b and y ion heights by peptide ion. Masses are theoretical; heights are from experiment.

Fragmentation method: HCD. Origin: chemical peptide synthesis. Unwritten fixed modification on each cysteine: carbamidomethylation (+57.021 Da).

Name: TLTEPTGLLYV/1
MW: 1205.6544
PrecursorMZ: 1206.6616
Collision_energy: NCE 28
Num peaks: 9
215.139 50 b2
445.229 70 b4
700.351 90 b7
762.440 999 y7
813.435 410 b8
891.482 110 y8
926.519 380 b9
992.530 70 y9
1089.583 200 b10

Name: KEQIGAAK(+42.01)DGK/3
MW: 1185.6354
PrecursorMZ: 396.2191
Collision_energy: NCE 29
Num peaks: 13
147.113 280 y1
250.147 20 b4++
258.145 140 b2
278.658 120 b5++
280.656 70 y5++
386.203 589 b3
489.267 999 y4
499.287 140 b4
556.309 470 b5
560.304 659 y5
627.346 430 b6
631.341 290 y6
688.362 210 y7

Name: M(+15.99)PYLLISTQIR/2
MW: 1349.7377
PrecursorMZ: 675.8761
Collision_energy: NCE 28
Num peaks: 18
175.119 100 y1
245.095 310 b2
288.203 50 y2
408.159 400 b3
416.262 50 y3
517.309 130 y4
521.243 280 b4
553.832 20 y9++
602.358 90 y10++
604.341 799 y5
634.327 190 b5
717.425 889 y6
747.411 60 b6
830.509 999 y7
834.443 10 b7
943.594 639 y8
1106.657 300 y9
1203.710 100 y10